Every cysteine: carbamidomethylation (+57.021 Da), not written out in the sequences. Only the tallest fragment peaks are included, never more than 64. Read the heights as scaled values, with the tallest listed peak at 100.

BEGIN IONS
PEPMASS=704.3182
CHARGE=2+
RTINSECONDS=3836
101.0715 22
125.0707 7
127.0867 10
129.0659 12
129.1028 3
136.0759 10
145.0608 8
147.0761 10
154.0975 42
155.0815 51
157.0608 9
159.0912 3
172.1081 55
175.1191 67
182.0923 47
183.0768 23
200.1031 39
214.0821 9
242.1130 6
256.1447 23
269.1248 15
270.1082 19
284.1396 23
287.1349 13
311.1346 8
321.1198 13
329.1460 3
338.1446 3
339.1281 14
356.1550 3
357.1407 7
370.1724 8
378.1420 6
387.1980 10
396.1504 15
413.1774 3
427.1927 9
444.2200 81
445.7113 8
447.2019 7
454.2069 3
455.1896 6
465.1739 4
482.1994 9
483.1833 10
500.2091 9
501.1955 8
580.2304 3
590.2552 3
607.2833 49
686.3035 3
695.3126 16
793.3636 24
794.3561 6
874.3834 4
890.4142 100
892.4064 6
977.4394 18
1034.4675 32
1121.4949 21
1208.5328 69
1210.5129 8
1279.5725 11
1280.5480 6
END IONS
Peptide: QASSGSPWYGPDR
Confidence: 99%
Precursor error: +0.3 ppm
Matched intensity: 81%
Cleavages seen: 11 of 12
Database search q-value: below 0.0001
From protein: Chlorophyll a-b binding protein, chloroplastic (cab3, Q39831)
Residues: 40-52
Fragment annotation: 175.12 = y1 | 387.20 = y3 | 444.22 = y4 | 607.28 = y5 | 793.36 = y6 | 890.41 = y7 | 445.71 = y7^2 | 977.44 = y8 | 1034.47 = y9 | 1121.49 = y10 | 1208.53 = y11 | 1279.57 = y12 | 200.10 = b2 | 287.13 = b3 | 370.17 = y3-NH3 | 427.19 = y4-NH3 | 590.26 = y5-NH3 | 182.09 = b2-H2O | 183.08 = b2-NH3 | 269.12 = b3-H2O | 270.11 = b3-NH3 | 356.16 = b4-H2O | 357.14 = b4-NH3 | 413.18 = b5-H2O | 500.21 = b6-H2O | 501.20 = b6-NH3 | 101.07 = a1 | 172.11 = a2 | 695.31 = parent-H2O^2 | 127.09 = internal-GP-CO | 145.06 = internal-SG | 155.08 = internal-GP | 242.11 = internal-GSP | 256.14 = internal-PW-CO | 284.14 = internal-PW | 329.15 = internal-SGSP | 447.20 = internal-PWY | 136.08 = Imm-Y | 159.09 = Imm-W

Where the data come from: Derived from Glycine max. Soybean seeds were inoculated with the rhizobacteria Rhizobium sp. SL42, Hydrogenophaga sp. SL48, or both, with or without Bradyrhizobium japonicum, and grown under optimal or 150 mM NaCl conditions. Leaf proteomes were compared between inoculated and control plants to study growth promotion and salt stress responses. Sample details: material: leaf; setting: growth chamber, vermiculite; time: 28 days after planting. For digestion, trypsin was used. Instrument | Q Exactive HF.